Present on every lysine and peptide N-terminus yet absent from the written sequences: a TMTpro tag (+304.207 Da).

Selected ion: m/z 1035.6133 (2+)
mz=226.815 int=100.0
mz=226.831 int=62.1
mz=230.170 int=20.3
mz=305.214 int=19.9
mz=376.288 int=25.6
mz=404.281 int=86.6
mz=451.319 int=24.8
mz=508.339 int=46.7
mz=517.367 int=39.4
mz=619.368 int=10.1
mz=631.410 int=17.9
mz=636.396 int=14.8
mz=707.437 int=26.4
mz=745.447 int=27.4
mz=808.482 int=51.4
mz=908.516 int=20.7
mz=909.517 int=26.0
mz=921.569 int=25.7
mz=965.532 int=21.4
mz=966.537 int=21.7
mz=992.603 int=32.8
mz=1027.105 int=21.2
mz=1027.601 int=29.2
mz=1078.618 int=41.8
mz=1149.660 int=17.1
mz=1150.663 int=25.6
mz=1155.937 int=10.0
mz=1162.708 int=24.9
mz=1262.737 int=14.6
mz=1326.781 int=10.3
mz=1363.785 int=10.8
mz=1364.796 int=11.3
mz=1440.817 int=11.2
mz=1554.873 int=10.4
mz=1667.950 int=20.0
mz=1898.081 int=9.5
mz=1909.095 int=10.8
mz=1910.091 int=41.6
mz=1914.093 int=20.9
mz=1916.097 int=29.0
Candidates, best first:
- VLNNYGIALTAQGK - secure, 99%
Mods: only the fixed ones
Elemental formula: C81[13C]14H158N20[15N]4O26
Theoretical neutral mass: 2069.2130 Da
Explained intensity: 63%
Backbone bonds with an ion: 13 of 13
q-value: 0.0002
Protein: Adventurous gliding motility protein T (aglT, Q6MPL6)
Protein positions: 197-210
Neutral mass: 2069.212 Da
Ions assigned: intact tag = 305.214; a1 = 376.288; b1 = 404.281; y1 = 451.319; y2 = 508.339; b2 = 517.367; y3-NH3 = 619.368; b3 = 631.410; y3 = 636.396; y4 = 707.437; b4 = 745.447; y5 = 808.482; b5 = 908.516; y6 = 921.569; b6 = 965.532; b6 iso1 = 966.537; y7 = 992.603; precursor-NH3++ = 1027.105; precursor-NH3++ iso1 = 1027.601; b7 = 1078.618; b8 = 1149.660; y9 = 1162.708; b9 = 1262.737; b10 = 1363.785; b10 iso1 = 1364.796

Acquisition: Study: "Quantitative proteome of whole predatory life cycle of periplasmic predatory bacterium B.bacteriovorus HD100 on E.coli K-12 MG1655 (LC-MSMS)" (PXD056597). organism=Bdellovibrio bacteriovorus HD100. Recorded for this sample: strain: HD100 and K-12 MG1655; material: cell pellet; genotype: wild type; medium: Ca/HEPES buffer. Protease for the digest: trypsin. Note that the instrument was Orbitrap Fusion Lumos.